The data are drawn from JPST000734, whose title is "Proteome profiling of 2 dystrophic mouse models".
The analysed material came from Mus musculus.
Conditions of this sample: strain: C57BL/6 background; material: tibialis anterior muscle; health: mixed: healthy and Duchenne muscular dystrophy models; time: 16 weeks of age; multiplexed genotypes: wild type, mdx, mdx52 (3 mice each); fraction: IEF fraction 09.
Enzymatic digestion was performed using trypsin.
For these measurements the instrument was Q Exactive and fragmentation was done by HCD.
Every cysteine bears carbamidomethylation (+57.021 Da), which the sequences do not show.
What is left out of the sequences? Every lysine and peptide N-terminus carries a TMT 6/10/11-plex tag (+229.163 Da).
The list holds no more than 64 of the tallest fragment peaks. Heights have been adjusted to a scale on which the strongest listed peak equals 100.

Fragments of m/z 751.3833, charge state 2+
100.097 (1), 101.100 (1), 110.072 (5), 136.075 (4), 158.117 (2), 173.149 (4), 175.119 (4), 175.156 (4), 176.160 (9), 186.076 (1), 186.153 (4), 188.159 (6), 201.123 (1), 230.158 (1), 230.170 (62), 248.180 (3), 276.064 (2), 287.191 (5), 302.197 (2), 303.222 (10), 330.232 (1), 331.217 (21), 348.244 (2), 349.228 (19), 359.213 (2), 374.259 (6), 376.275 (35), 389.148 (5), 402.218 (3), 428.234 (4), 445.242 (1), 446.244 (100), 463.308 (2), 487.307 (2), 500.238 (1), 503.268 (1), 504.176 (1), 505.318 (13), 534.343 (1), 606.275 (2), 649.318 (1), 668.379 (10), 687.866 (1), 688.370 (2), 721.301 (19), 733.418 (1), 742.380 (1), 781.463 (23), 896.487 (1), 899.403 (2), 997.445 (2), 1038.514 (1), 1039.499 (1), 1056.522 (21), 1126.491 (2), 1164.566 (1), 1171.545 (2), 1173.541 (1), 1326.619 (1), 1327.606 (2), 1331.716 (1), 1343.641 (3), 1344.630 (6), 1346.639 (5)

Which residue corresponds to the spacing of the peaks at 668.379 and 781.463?
The gap equals 113.084 and corresponds to leucine or isoleucine (L/I), which has a residue mass of 113.084.

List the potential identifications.
TN[+0.9840]CDLYEK, probability 0.99

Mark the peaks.
imm(Y) = 136.075, cleaved tag = 230.170, int. N[+0.9840]C = 276.064, a1 = 303.222, b1 = 331.217, y1 = 376.275, int. CDL = 389.148, b2-H2O = 428.234, b2 = 446.244, y2-H2O = 487.307, int. N[+0.9840]CDL = 504.176, y2 = 505.318, b3 = 606.275, y3 = 668.379, b4 = 721.301, p-H2O 2+ = 742.380, y4 = 781.463, y5 = 896.487, b6 = 997.445, y6-H2O = 1038.514, y6-NH3 = 1039.499, y6 = 1056.522, b7 = 1126.491, y7 = 1171.545

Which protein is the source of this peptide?
Albumin (Alb, P07724), residues 414 to 421.

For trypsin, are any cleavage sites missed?
None were missed.

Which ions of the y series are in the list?
y1, y2, y3, y4, y5, y6 and y7.